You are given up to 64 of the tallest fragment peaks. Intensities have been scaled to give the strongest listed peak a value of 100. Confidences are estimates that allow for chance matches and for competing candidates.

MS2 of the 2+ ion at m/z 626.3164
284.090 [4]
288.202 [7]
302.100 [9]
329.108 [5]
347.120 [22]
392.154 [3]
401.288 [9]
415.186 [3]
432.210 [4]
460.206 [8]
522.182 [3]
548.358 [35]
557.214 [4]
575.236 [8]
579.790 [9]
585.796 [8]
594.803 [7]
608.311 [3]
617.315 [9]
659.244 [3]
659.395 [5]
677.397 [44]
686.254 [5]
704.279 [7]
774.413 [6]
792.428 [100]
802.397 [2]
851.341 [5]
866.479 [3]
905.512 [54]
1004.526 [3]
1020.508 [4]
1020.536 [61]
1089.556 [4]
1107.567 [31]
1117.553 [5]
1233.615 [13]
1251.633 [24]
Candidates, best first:
- [Carbamidomethyl]-SSDLDEFILR (85%)
Formula: C54H86N14O20; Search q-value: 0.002; Source protein: Internal (Core) protein (A0A6M4B765); Position in protein: 2-11; Residues the ladder does not order: L9-R10
Ion assignments: y2+ +LR 288.202; y3+ +I 401.288; y4+ +F 548.358; y5+ +E 677.397; y6+ +D 792.428; y7+ +L 905.512; y8+ +D 1020.536; y9+ +S 1107.567; b3+ +[Carbamidomethyl]-SSD 347.120; b4+ +L 460.206; b5+ +D 575.236; b6+ +E 704.279; b7+ +F 851.341; y5-H2O+ 659.395; y6-H2O+ 774.413; y9-H2O+ 1089.556; b3-H2O+ 329.108; b5-H2O+ 557.214; b6-H2O+ 686.254; a4+ 432.210; precursor-H2O++ 617.315; precursor+ 1251.633

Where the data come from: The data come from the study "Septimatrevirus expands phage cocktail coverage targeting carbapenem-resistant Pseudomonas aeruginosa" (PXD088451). For digestion, trypsin was used. MS instrument: timsTOF HT.